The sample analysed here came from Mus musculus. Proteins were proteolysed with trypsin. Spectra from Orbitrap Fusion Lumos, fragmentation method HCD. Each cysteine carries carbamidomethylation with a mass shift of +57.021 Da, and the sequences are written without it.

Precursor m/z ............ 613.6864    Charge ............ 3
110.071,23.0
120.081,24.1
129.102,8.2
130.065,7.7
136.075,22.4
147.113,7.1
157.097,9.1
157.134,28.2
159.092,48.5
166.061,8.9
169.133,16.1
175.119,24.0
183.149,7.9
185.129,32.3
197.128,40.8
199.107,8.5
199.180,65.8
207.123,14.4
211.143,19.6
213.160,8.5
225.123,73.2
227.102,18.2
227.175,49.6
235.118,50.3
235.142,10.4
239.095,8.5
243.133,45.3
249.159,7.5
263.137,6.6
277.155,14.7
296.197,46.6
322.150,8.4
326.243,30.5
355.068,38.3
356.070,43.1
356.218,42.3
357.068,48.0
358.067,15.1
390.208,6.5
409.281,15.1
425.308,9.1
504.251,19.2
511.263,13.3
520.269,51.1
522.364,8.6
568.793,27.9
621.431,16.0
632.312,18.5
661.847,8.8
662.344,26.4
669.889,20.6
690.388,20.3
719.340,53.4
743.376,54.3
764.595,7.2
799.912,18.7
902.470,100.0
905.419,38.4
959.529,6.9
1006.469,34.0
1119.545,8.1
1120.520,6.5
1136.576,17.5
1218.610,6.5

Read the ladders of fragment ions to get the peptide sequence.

The precursor ion at m/z 613.6864 carries charge 3+, so its neutral mass is 1838.037 Da.

With water plus a proton (19.018) as the starting point, the y ladder from the C-terminus reads:
y1 175.119: +156.101 = R
y3 390.208: +215.089 = a gap that may be N + T, or Q + S (this step gives no order)
y4 504.251: +114.043 = N
y5 632.312: +128.061 = Q
y6 719.340: +87.028 = S
y7 905.419: +186.079 = W
y8 1006.469: +101.050 = T
y9 1119.545: +113.076 = L/I
y10 1218.610: +99.065 = V
Step from the last y ion to MH+: 620.43 = a gap, left open

b ladder as read from the N-terminus, with a proton (1.007) as the base:
b2 227.175: +226.168 = a mass that would fit L/I + L/I
b3 326.243: +99.068 = V
b4 425.308: +99.065 = V
b5 522.364: +97.056 = P
b6 621.431: +99.067 = V

These steps get as far as <226.168>VVPVVLTWSQN<215.089>R, leaving the gaps open. Read L as L or I.

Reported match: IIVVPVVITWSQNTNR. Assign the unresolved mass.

The gap of 226.168 is II, calculated 226.168.
The gap of 215.089 is TN, calculated 215.091.
Peptide mass: 1838.041 Da (calculated).

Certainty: 99%
Ions assigned: 199.180 [a2]; 719.340 [y6]; 227.175 [b2]; 159.092 [immonium W]; 296.197 [int(VVP)]; 905.419 [y7]; 1006.469 [y8]; 326.243 [b3]; 175.119 [y1]; 504.251 [y4]; 632.312 [y5]; 621.431 [b6]; 409.281 [int(IVVP)]; 425.308 [b4]; 522.364 [b5]; 1119.545 [y9]; 390.208 [y3]; 1218.610 [y10]